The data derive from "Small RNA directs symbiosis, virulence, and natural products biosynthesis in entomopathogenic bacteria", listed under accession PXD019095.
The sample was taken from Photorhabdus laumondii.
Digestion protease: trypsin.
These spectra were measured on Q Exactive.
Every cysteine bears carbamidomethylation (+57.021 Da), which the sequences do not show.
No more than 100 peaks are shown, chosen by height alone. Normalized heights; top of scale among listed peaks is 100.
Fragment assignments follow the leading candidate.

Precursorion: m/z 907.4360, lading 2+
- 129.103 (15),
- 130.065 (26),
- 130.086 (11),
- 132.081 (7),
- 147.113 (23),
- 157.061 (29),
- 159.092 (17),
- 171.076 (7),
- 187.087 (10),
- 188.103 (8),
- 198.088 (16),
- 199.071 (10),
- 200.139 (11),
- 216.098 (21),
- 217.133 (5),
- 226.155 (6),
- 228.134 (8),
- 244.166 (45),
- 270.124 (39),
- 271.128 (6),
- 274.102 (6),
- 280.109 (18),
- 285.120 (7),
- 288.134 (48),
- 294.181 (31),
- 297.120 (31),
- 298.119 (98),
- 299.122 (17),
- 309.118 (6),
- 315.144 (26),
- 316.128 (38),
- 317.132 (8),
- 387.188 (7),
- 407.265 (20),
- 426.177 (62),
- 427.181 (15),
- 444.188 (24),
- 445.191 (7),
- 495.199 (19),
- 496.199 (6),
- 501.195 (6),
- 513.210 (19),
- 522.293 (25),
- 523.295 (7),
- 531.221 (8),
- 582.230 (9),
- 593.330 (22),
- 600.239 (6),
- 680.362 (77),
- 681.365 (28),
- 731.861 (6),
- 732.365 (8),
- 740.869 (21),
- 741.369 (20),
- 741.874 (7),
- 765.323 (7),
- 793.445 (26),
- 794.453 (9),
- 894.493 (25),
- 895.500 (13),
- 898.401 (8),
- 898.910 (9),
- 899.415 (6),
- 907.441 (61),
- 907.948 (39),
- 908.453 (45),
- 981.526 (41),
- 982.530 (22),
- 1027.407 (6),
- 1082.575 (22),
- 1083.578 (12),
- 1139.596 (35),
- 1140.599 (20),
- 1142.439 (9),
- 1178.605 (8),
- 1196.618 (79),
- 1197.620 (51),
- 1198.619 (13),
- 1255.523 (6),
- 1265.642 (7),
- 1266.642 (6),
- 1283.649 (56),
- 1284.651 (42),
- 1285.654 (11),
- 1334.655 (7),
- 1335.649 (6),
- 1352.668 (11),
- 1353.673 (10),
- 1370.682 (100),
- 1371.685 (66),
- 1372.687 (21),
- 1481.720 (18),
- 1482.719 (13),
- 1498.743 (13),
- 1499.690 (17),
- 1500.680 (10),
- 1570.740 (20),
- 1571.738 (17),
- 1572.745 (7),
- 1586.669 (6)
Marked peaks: 147.113 (y1 +K); 294.181 (y2 +F); 407.265 (y3 +L); 522.293 (y4 +D); 593.330 (y5 +A); 680.362 (y6 +S); 793.445 (y7 +I); 894.493 (y8 +T); 981.526 (y9 +S); 1082.575 (y10 +T); 1139.596 (y11 +G); 1196.618 (y12 +G); 1283.649 (y13 +S); 1370.682 (y14 +S); 1498.743 (y15 +Q); 316.128 (b2 +EW); 444.188 (b3 +Q); 531.221 (b4 +S); 129.103 (y1-H2O); 130.086 (y1-NH3); 1178.605 (y12-H2O); 1265.642 (y13-H2O); 1352.668 (y14-H2O); 1481.720 (y15-NH3); 740.869 (y15-H2O^2+); 298.119 (b2-H2O); 426.177 (b3-H2O); 513.210 (b4-H2O); 600.239 (b5-H2O); 288.134 (a2); 907.441 (p^2+); 188.103 (QS-CO internal); 198.088 (QS-H2O internal); 216.098 (QS internal); 274.102 (SAD internal); 315.144 (WQ internal); 387.188 (ISAD internal); 159.092 (immonium W); 299.122 (b2-H2O isotope); 317.132 (b2 isotope); 427.181 (b3-H2O isotope); 445.191 (b3 isotope); 523.295 (y4 isotope); 681.365 (y6 isotope); 741.369 (y15-H2O^2+ isotope); 741.874 (y15-H2O^2+ 2nd isotope); 794.453 (y7 isotope); 895.500 (y8 isotope); 907.948 (p^2+ isotope); 908.453 (p^2+ 2nd isotope); 982.530 (y9 isotope); 1083.578 (y10 isotope); 1140.599 (y11 isotope); 1197.620 (y12 isotope); 1198.619 (y12 2nd isotope); 1266.642 (y13-H2O isotope); 1284.651 (y13 isotope); 1285.654 (y13 2nd isotope); 1353.673 (y14-H2O isotope); 1371.685 (y14 isotope); 1372.687 (y14 2nd isotope); 1482.719 (y15-NH3 isotope)
Peptide call: EWQSSGGTSTISADLFK, very strong, 99%
Modified residues: none
Cleavages seen: 15 of 16
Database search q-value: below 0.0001
Taxon: Photorhabdus laumondii
Precursor neutral mass: 1812.857 Da
Apparently also in the isolation window: QVSPFLDFDCGENSAK, charge 2, m/z 907.40; its peaks: 228.134 (b2); 765.323 (y7); 1027.407 (y9); 1142.439 (y10); 1255.523 (y11); 1586.669 (y14)